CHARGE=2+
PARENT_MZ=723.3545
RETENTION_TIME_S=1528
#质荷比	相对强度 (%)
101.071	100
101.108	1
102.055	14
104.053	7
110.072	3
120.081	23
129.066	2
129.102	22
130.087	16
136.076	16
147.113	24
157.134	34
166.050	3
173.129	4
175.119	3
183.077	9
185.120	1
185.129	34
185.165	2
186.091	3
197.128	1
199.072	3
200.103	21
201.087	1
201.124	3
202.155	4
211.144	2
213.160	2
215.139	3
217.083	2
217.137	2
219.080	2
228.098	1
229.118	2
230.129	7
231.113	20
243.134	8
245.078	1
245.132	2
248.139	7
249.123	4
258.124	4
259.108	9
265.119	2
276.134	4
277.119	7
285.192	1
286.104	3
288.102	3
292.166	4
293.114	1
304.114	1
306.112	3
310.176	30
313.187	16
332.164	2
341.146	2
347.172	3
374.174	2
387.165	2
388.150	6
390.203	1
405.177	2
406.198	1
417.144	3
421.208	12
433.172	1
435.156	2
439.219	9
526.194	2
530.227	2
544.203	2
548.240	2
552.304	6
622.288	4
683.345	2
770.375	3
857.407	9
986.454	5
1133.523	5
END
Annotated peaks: 147.113 -> y1 +K; 310.176 -> y2 +Y; 439.219 -> y3 +E; 552.304 -> y4 +I; 683.345 -> y5 +M; 770.375 -> y6 +S; 857.407 -> y7 +S; 986.454 -> y8 +E; 1133.523 -> y9 +F; 185.129 -> b2 +IA; 313.187 -> b3 +Q; 129.102 -> y1-18; 130.087 -> y1-17; 292.166 -> y2-18; 421.208 -> y3-18; 622.288 -> y10-18^2+; 157.134 -> a2; 285.192 -> a3; 199.072 -> internal-ES-18; 200.103 -> internal-AQ; 215.139 -> internal-IE-28; 217.083 -> internal-ES; 217.137 -> internal-MI-28; 219.080 -> internal-SM; 243.134 -> internal-IE; 245.132 -> internal-MI; 248.139 -> internal-QF-28; 249.123 -> internal-FE-28; 259.108 -> internal-FE-18; 265.119 -> internal-EY-28; 276.134 -> internal-QF; 277.119 -> internal-FE; 286.104 -> internal-ESS-18; 288.102 -> internal-SSM-18; 293.114 -> internal-EY; 304.114 -> internal-ESS; 306.112 -> internal-SSM; 332.164 -> internal-SMI; 347.172 -> internal-AQF; 374.174 -> internal-MIE; 387.165 -> internal-QFE-18; 405.177 -> internal-QFE; 406.198 -> internal-IEY; 435.156 -> internal-ESSM; 101.071 -> imm(Q); 101.108 -> imm(K); 102.055 -> imm(E); 104.053 -> imm(M); 120.081 -> imm(F); 136.076 -> imm(Y)
Putative peptide: IAQFESSMIEYK [99%]
Share of listed intensity explained: 84%
Cleavages seen: 10 of 11
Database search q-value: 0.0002
Precursor neutral mass: 1444.694 Da

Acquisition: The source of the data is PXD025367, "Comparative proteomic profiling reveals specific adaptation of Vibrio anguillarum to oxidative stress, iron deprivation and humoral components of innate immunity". The analysed material came from Vibrio anguillarum. Enzymatic digestion was performed using trypsin. Instrument: Q Exactive (fragmentation by HCD).